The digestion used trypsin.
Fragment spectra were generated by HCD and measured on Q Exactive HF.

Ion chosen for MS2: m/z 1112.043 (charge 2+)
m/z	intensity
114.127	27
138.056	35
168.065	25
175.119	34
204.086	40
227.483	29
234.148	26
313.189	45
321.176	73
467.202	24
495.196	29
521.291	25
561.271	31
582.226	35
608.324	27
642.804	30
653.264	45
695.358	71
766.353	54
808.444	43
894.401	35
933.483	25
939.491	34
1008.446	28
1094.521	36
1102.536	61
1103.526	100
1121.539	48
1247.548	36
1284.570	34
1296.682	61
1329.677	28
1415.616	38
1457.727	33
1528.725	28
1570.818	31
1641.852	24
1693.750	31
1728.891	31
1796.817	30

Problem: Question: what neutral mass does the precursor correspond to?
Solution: 2222.071 Da, found by subtracting 1.00728 from the m/z and multiplying the difference by 2.

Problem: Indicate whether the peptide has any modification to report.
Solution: No modifications to list.

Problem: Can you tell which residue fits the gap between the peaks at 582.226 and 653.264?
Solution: Subtraction gives 71.038, which matches the residue mass of alanine (A) (71.037).

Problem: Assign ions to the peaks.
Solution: {"234.148": "y2 +SK", "321.176": "y3 +S", "521.291": "y5 +TV", "608.324": "y6 +S", "695.358": "y7 +S", "808.444": "y8 +L", "939.491": "y9 +M", "1102.536": "y10 +Y", "1329.677": "y12 +NL", "1457.727": "y13 +Q", "1570.818": "y14 +L", "1641.852": "y15 +A", "1728.891": "y16 +S", "933.483": "y17^2 +H", "495.196": "b4", "582.226": "b5 +S", "653.264": "b6 +A", "766.353": "b7 +L", "894.401": "b8 +Q", "1008.446": "b9 +N", "1121.539": "b10 +L", "561.271": "b10^2", "642.804": "b11^2 +Y", "1415.616": "b12 +M", "1528.725": "b13 +L", "467.202": "a4", "1103.526": "precursor-NH3^2", "313.189": "int(ALQ)"}

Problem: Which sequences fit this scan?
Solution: NQDHSALQNLYMLSSTVSSK
Conf.: 99%

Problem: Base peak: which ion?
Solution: At m/z 1103.526 the ion is precursor-NH3^2, which denotes the whole peptide after loss of ammonia.

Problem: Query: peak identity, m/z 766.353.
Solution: What appears at m/z 766.353 is b7, namely the first 7 residues (NQDHSAL), charge 1+.

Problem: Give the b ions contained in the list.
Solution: b4, b5, b6, b7, b8, b9, b10, b11, b12 and b13.

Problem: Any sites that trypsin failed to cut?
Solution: No missed cleavages.